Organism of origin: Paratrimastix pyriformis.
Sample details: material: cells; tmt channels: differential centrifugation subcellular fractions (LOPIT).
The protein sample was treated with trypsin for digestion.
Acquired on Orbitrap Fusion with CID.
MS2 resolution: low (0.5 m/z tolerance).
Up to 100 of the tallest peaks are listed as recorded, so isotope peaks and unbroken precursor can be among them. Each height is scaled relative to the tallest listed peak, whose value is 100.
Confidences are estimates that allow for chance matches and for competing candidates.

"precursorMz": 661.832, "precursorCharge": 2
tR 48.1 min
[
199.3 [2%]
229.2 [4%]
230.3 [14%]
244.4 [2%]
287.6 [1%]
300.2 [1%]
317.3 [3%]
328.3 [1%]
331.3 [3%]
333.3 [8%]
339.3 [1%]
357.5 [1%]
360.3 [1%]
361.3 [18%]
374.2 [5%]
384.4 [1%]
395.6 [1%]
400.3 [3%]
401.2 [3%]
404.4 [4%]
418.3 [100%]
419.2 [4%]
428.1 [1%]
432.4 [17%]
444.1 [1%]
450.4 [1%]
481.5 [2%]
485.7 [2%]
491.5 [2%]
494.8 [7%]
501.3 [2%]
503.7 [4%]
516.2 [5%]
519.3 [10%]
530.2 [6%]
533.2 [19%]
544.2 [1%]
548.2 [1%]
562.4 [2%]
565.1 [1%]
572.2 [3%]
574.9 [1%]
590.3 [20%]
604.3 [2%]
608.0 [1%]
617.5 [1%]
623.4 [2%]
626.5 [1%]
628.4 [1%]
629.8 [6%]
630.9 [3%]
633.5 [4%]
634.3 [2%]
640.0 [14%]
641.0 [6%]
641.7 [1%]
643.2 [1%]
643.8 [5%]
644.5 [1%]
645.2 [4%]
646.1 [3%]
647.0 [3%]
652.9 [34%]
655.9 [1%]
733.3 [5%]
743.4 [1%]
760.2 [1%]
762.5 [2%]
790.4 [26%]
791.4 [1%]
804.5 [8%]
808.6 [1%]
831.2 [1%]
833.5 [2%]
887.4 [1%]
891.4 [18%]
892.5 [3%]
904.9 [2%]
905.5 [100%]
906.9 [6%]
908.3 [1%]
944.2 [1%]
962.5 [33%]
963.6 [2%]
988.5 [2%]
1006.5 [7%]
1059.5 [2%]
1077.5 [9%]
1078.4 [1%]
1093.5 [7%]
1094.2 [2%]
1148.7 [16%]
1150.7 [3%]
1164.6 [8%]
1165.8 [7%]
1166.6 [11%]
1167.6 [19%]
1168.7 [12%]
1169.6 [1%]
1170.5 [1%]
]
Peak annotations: 317.3 y3 +AAR; 418.3 y4 +T; 533.2 y5 +D; 733.3 y7 +AE; 804.5 y8 +A; 891.4 y9 +S; 962.5 y10 +A; 361.3 b1 +[+229.1629]-M; 432.4 b2 +A; 519.3 b3 +S; 590.3 b4 +A; 790.4 b6 +AE; 905.5 b7 +D; 1006.5 b8 +T; 1077.5 b9 +A; 1148.7 b10 +A; 229.2 y2-NH3; 400.3 y4-H2O; 401.2 y4-NH3; 516.2 y5-NH3; 988.5 b8-H2O; 1059.5 b9-H2O; 333.3 a1; 404.4 a2; 633.5 a5; 652.9 precursor-H2O²⁺; 419.2 y4 13C; 791.4 b6 13C; 892.5 y9 13C; 963.6 y10 13C; 1078.4 b9 13C
Best match: [+229.1629]-MASAAEDTAAR
Estimated confidence: 99%
Runners-up: n/a
Chemical formula: C50[13C]4H92N15[15N]O20S
Bonds covered: 9 of 10
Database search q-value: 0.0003
Organism: Paratrimastix pyriformis
Neutral mass: 1321.649 Da
Residues the ladder does not order: A5-E6